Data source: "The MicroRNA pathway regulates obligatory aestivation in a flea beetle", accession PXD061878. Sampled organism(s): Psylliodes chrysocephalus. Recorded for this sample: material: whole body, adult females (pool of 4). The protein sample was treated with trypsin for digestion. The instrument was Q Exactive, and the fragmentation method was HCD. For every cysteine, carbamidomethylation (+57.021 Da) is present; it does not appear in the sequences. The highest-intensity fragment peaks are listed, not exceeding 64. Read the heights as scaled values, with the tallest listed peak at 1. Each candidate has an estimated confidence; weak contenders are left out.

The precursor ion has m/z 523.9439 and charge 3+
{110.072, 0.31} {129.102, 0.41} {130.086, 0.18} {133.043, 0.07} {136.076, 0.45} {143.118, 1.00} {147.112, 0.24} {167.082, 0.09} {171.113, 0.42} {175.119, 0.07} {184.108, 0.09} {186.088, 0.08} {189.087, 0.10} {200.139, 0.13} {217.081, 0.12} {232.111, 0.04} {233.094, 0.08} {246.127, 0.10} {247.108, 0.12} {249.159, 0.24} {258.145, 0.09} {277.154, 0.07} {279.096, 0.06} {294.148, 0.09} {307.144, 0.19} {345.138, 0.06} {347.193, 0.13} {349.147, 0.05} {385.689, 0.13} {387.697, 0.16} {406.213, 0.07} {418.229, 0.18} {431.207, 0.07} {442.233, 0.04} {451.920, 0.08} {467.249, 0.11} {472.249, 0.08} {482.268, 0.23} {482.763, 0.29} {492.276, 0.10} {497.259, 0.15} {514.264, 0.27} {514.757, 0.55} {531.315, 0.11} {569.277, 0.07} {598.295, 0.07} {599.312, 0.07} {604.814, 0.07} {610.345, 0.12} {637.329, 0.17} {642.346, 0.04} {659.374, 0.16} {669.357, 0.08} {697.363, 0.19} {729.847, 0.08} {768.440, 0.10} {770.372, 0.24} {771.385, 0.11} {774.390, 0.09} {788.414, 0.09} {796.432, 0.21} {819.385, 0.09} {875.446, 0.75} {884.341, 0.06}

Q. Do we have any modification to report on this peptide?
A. Nope.

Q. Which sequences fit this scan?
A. TDRPAGVVHFQQSK - very strong

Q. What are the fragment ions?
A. 110.07: imm H, 129.10: y1-H2O, 130.09: y1-NH3, 147.11: y1, 189.09: a2, 217.08: b2, 387.70: y6(2+), 451.92: y12(3+), 467.25: b9(2+), 472.25: y4-H2O, 598.30: b6, 604.81: b11(2+), 637.33: y5, 697.36: b7, 768.44: a8, 774.39: y6, 796.43: b8
Likely interfering peptide: AVSEQLAAEK (2+, m/z 523.28): 171.11: b2, 258.15: b3, 347.19: y3, 418.23: y4, 531.32: y5, 659.37: y6, 788.41: y7, 875.45: y8